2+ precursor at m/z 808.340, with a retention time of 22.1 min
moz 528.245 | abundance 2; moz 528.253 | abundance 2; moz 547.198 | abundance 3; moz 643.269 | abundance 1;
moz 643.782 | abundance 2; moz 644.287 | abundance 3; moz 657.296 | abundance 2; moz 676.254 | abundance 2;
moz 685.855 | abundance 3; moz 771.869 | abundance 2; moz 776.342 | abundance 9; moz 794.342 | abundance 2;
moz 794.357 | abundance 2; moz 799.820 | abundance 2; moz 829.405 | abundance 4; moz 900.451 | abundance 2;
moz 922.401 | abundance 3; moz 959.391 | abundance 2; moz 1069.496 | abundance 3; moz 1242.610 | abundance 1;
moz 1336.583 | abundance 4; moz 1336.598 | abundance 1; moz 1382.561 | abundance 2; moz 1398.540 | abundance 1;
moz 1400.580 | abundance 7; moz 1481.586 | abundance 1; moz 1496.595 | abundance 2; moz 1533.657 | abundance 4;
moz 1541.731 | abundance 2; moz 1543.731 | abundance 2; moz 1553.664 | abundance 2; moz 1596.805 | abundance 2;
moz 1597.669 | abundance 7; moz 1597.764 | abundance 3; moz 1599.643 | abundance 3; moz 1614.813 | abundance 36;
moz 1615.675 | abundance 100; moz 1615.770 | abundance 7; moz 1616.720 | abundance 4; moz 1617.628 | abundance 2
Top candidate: TNDSEFQHEYM(+15.99)AK
Probability: 99%
Alternatives: none
Modified residues: oxidation on M11
Theoretical neutral mass: 1614.6620 Da
Order not shown by the fragments: T1-N2, S4-E5, Y10-M11, A12-K13
Peak labels: {"y4": 528.245, "y5": 657.296, "y6": 794.357, "y7": 922.401, "y8": 1069.496, "y10 2+": 643.269, "y11": 1400.580, "b5": 547.198, "b8": 959.391, "b11": 1398.540, "y6-H2O": 776.342, "y11-CH4SO": 1336.583, "y11-H2O": 1382.561, "y12-H2O": 1496.595, "b6-H2O": 676.254, "precursor-NH3 2+": 799.820, "precursor": 1615.675}

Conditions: The sample under study is from Chryseobacterium nematophagum. Experimental condition: material: culture supernatant (secreted proteins); genotype: wild type; time: overnight culture; extract: TCA precipitation. Cleaved with trypsin. Measured on timsTOF HT.